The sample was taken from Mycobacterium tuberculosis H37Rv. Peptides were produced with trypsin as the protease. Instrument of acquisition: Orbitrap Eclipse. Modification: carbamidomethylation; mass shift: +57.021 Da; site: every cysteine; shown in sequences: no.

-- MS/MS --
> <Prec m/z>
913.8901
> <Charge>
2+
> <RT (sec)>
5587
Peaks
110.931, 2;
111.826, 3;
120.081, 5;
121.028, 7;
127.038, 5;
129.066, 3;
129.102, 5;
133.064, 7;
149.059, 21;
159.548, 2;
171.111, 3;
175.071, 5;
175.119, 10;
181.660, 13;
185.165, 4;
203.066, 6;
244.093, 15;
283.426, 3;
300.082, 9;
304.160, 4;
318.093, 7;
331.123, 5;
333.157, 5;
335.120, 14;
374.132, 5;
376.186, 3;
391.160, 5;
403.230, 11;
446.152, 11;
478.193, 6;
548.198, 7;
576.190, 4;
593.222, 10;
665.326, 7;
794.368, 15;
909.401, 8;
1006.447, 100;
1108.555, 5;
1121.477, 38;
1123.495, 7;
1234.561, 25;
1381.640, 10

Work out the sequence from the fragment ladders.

The uncharged mass of the precursor at m/z 913.8901 (2+) is 1825.766 Da.

y ions: C-terminus first, starting mass water plus a proton (19.018):
y1 175.119: +156.101 = R
y2 304.160: +129.041 = E
y3 403.230: +99.070 = V
y5 665.326: +262.096 = a gap that fits D + F, or M + M (order open)
y6 794.368: +129.042 = E
y7 909.401: +115.033 = D
y8 1006.447: +97.046 = P
y9 1121.477: +115.030 = D
y10 1234.561: +113.084 = L/I
y11 1381.640: +147.079 = F
Gap between the last y ion and the whole peptide (MH+): 445.13 = an unresolved gap

The b ladder begins at 1.007 (a proton) and is read from the N-terminus:
b2 203.066: +202.059 = a gap that fits A + M, or D + S (order open)
b3 318.093: +115.027 = D
b4 446.152: +128.059 = Q
b5 593.222: +147.070 = F

Sequence with mass gaps: (202.059 Da)DQFLDPDE(262.096 Da)VER. Mass does not tell L from I, so L stands for either.

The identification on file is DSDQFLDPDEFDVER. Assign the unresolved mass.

The gap of 202.059 is DS, calculated 202.059.
The gap of 262.096 is FD, calculated 262.095.
Its calculated mass is 1825.764 Da, and the precursor gives 1825.766.

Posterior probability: 0.99
Fragment ions: 1006.45 y8, 1121.48 y9, 1234.56 y10, 244.09 int. DQ, 794.37 y6, 403.23 y3, 446.15 b4, 175.12 y1, 593.22 b5, 1381.64 y11, 300.08 b3-H2O, 909.40 y7, 665.33 y5, 318.09 b3, 203.07 b2, 478.19 int. SDQF, 175.07 a2, 120.08 imm. F, 391.16 int. DQF, 331.12 int. SDQ, 304.16 y2, 576.19 b5-NH3, 376.19 int. FLD